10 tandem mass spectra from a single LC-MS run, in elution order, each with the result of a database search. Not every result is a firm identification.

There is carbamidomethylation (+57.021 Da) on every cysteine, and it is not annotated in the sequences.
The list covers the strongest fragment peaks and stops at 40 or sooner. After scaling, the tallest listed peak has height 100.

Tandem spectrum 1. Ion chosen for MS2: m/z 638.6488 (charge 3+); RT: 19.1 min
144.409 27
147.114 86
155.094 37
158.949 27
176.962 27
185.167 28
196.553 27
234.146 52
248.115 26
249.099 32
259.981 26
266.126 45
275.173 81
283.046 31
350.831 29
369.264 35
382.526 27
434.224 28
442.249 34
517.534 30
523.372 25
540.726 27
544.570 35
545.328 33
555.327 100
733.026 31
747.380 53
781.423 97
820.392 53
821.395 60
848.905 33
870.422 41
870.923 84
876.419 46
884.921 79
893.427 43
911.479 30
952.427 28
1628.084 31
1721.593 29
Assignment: VIRGEPEEQEGSRGDGAK
Probability: 90%
Alternative assignments: n/a
Matched peaks:
555.327 b5
781.423 b7
147.114 y1
275.173 y3
820.392 b15^2+
747.380 y8
876.419 y9
369.264 b3
848.905 b16^2+
185.167 a2

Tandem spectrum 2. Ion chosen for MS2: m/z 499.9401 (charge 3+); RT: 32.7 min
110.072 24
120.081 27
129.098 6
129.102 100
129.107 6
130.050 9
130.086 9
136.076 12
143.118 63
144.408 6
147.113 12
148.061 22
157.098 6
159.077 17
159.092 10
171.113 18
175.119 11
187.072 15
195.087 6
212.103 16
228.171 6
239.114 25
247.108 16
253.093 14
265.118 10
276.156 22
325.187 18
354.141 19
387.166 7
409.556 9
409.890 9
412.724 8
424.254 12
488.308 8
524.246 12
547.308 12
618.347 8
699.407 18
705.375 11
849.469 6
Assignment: AVTHDFKPNIVKE
Probability: 99%
Alternative assignments: n/a
Matched peaks:
143.118 a2
120.081 Imm-F
110.072 Imm-H
276.156 y2
148.061 y1
354.141 internal THD
171.113 b2
699.407 y6
325.187 internal PNI
424.254 internal PNIV
524.246 b5
705.375 y12-NH3^2+
409.890 y10^3+ iso1
409.556 y10^3+
130.050 y1-H2O
488.308 y4

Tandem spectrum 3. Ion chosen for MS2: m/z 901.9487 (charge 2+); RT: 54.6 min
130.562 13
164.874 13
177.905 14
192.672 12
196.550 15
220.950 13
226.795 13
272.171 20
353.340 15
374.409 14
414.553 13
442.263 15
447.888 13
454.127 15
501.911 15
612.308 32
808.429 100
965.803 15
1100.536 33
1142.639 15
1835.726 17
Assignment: LVSTSNTYEPVGPGEPR
Probability: 90%
Alternative assignments: n/a
Matched peaks:
808.429 y8
1100.536 y10
612.308 y6
272.171 y2

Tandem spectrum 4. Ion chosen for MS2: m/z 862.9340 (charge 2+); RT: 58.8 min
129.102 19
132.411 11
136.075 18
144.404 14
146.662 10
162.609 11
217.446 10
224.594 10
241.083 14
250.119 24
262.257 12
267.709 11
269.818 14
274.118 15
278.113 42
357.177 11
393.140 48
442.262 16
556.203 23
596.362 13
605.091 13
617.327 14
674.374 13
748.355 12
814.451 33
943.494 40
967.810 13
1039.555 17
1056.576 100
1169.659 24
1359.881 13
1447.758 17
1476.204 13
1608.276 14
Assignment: NYDYILETGRAPQGK
Probability: 90%
Alternative assignments: n/a
Matched peaks:
1056.576 y10
393.140 b3
278.113 b2
943.494 y9
814.451 y8
250.119 a2
1169.659 y11
556.203 b4
129.102 y1-H2O
136.075 Imm-Y
1447.758 y13
1039.555 y10-NH3

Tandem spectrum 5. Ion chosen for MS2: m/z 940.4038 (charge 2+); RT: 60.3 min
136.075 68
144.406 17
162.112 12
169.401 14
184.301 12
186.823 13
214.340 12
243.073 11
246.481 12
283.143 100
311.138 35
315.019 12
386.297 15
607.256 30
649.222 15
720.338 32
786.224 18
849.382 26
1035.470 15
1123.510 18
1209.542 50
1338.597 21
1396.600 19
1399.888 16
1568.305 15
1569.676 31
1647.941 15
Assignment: YFSSGESSSVELTDDEK
Probability: 90%
Alternative assignments: n/a
Matched peaks:
283.143 a2
136.075 Imm-Y
1209.542 y11
311.138 b2
720.338 y6
1569.676 y15
607.256 y5
849.382 y7
1338.597 y12
1035.470 y9

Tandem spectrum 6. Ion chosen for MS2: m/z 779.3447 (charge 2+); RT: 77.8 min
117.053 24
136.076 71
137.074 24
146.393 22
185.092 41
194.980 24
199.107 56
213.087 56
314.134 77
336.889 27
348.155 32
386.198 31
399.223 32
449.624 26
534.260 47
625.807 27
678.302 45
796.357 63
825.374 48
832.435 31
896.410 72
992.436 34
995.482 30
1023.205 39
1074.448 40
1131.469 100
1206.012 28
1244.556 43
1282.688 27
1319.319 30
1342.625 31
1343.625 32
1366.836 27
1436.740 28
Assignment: DTPHDCQSVEEIK
Probability: 60%
Alternative assignments: another sequence or form, 40%
Matched peaks:
314.134 b3
1244.556 y10
832.435 y7
Probably mixed in: ITPSYVAFTSEGER, 2+, precursor 778.88. Ions: b4 399.223, y6 678.302, y7 825.374, y8 896.410, y9 995.482, y12 1342.625

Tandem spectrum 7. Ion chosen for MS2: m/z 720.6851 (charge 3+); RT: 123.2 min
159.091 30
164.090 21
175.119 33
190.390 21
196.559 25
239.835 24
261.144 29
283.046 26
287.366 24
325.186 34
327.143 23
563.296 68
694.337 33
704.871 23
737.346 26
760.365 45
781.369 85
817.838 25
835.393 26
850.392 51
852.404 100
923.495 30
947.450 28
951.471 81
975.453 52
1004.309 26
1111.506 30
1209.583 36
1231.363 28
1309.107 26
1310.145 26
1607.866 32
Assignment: YGVQVTDSPYVVASMGVMTR
Probability: 90%
Alternative assignments: n/a
Matched peaks:
852.404 y8
781.369 y7
951.471 y9
563.296 y5
850.392 b8
1209.583 b11
694.337 y6
175.119 y1
947.450 b9

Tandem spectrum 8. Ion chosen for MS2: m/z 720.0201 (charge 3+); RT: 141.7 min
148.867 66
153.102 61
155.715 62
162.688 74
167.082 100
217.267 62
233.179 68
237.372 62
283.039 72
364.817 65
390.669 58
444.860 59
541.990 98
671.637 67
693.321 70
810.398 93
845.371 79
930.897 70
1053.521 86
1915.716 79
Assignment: QMEQISQFLTAAENYGVTK
Probability: 60%
Alternative assignments: another sequence or form, 40%
Matched peaks:
810.398 y7
1053.521 y10
845.371 b7

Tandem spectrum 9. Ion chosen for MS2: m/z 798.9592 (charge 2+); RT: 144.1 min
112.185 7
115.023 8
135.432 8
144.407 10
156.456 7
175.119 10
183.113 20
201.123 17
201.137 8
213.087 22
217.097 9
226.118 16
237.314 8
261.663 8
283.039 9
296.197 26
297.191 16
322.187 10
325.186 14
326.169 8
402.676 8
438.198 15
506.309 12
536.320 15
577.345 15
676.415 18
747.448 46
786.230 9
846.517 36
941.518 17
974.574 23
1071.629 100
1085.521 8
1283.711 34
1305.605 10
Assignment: VTLPDPGAVAVAAIFR
Probability: 99%
Alternative assignments: n/a
Matched peaks:
1071.629 y11
747.448 y7
846.517 y8
1283.711 y13
296.197 b3-H2O
974.574 y10
213.087 internal PD
183.113 b2-H2O
676.415 y6
201.123 b2
226.118 internal PGA
577.345 y5
536.320 y11^2+
438.198 internal PDPGA
325.186 internal PGAV
506.309 y4
175.119 y1
322.187 y2
326.169 internal LPD

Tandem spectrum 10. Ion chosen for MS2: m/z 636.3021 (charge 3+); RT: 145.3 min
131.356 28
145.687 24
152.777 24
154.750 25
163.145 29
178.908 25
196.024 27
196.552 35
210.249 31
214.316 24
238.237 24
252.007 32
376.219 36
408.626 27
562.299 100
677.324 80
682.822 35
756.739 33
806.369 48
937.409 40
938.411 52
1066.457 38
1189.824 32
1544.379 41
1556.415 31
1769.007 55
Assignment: MGPTEVLIEMEDWTGAK
Probability: 90%
Alternative assignments: n/a
Matched peaks:
562.299 y5
677.324 y6
806.369 y7
937.409 y8
1066.457 y9
376.219 y4

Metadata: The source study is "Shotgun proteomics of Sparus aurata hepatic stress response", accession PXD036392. The sample comes from Sparus aurata. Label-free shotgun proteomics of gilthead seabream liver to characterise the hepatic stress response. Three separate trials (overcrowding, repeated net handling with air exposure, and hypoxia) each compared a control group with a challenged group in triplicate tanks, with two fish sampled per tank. Recorded for this sample: material: liver; trial: overcrowding; time: 54 days. Cleavage enzyme: trypsin. Acquisition was done on Q Exactive.